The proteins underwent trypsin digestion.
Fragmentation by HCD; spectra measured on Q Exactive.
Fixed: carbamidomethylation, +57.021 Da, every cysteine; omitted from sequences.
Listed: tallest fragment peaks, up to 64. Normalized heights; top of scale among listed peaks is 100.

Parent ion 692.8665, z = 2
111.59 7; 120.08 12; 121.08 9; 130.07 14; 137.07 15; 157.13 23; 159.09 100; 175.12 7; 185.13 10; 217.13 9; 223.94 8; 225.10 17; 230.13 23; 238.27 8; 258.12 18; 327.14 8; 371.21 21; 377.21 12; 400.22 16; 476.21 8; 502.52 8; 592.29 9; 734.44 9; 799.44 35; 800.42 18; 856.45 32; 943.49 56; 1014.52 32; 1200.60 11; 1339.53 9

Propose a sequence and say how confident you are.
1) AIWASGPPIDTTR (99%)

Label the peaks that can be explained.
* 175.12 = y1
* 377.21 = y3
* 799.44 = y7
* 400.22 = y7²⁺
* 856.45 = y8
* 943.49 = y9
* 1014.52 = y10
* 1200.60 = y11
* 185.13 = b2
* 371.21 = b3
* 592.29 = y11-NH3²⁺
* 157.13 = a2
* 230.13 = WA-CO internal
* 258.12 = WA internal
* 159.09 = imm W

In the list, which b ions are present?
b2 and b3.

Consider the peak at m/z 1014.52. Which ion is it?
The peak at m/z 1014.52 belongs to y10, i.e. the last 10 residues (ASGPPIDTTR), charge 1+.

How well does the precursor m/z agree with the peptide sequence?
Taking 692.8646 as the calculated m/z, the error equals +2.7 ppm.

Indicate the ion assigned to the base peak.
The ion imm W accounts for m/z 159.09: the immonium ion of tryptophan.